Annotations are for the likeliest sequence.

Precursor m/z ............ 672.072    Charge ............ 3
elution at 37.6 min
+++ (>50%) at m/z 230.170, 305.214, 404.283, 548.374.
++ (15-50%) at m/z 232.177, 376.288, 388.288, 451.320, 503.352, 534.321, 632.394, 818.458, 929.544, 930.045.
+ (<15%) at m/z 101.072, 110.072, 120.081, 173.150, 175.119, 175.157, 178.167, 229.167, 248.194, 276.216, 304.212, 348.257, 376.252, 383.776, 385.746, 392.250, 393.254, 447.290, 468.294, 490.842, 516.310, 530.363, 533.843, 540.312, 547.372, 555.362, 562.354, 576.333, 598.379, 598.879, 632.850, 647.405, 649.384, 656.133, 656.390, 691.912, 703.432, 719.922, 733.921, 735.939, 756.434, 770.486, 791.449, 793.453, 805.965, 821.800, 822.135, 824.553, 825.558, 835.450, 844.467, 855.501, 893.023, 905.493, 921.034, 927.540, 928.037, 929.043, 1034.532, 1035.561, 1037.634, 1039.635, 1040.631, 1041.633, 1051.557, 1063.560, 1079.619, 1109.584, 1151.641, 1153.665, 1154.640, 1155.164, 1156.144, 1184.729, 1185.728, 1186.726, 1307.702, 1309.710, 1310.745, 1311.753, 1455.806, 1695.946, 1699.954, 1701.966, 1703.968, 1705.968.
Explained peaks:
- 451.320: y1
- 548.374: y2
- 490.842: y3²⁺
- 555.362: y4²⁺
- 598.879: y5²⁺
- 656.390: y6²⁺
- 691.912: y7²⁺
- 756.434: y8²⁺
- 805.965: y9²⁺
- 404.283: b1
- 503.352: b2
- 632.394: b3
- 703.432: b4
- 818.458: b5
- 905.493: b6
- 1034.532: b7
- 733.921: b8²⁺
- 530.363: y2-H2O
- 376.288: a1
- 649.384: int(SEK[+304.2071])
- 305.214: cleaved tag
What it could be:
* [+304.2071]-VVEADSEK[+304.2071]PK[+304.2071] (prob. 99%)
Modifications: a TMTpro tag on the N-terminus, a TMTpro tag on K8 and a TMTpro tag on K10
Elemental formula: C71[13C]21H155N15[15N]6O27
Monoisotopic mass: 2013.1928 Da
Explained intensity: 43%
Bond coverage: 9 of 9
Observed mass: 2013.194 Da
Stretches of unproven order: none

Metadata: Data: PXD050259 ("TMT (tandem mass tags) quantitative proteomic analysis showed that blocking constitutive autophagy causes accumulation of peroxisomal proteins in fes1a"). The sample comes from Arabidopsis thaliana. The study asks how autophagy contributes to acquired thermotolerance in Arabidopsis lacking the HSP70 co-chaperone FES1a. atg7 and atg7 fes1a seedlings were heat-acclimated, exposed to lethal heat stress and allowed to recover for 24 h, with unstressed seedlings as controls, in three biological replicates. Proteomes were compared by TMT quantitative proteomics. Experimental condition: material: seedlings; medium: MS solid medium. The peptides come from proteins digested with trypsin. Peptides were fragmented with HCD and the spectra were recorded on Q Exactive HF.